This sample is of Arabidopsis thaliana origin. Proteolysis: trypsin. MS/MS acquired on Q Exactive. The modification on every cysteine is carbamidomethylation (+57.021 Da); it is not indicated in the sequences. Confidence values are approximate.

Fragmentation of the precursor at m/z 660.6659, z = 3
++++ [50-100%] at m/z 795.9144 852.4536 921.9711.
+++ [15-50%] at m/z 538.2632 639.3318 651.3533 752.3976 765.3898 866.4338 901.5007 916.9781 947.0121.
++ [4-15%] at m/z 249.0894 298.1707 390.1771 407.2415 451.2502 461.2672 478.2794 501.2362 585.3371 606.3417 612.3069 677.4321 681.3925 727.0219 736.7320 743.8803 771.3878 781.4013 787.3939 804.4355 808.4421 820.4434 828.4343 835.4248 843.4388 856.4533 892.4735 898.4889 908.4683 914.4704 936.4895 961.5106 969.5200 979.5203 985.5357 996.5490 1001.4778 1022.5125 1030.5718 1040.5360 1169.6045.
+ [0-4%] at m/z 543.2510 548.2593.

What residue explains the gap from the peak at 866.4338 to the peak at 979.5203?
Measured gap 113.0865 versus residue mass 113.0841: a match to leucine or isoleucine (L/I).

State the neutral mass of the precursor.
Applying (m/z − 1.00728) × 3 yields 1978.976 Da.

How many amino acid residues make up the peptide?
17 residues in total.

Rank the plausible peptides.
M[Oxidation]ELSPRAAELTNLFESR (99%)

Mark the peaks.
* 852.4536 = y15^2+
* 795.9144 = y14^2+
* 639.3318 = prec-CH4SO^3+
* 765.3898 = y6
* 752.3976 = y13^2+
* 916.9781 = y16^2+
* 538.2632 = y4
* 866.4338 = y7
* 651.3533 = y5
* 843.4388 = y15-H2O^2+
* 390.1771 = b3
* 1001.4778 = b9
* 249.0894 = a2
* 908.4683 = y16-NH3^2+
* 979.5203 = y8
* 501.2362 = b9^2+
* 787.3939 = y14-NH3^2+
* 961.5106 = y8-H2O
* 743.8803 = y13-NH3^2+

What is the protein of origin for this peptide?
ATP synthase subunit alpha, mitochondrial (ATPA, P92549), residues 1 to 17 (not unique: other genes encoding it, 2).

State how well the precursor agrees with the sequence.
The error is -1.2 ppm, given a calculated m/z of 660.6667.

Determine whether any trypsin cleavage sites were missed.
Missed cleavages: 1; C-terminal to R6.

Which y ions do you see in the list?
y4, y5, y6, y7, y8, y13, y14, y15 and y16.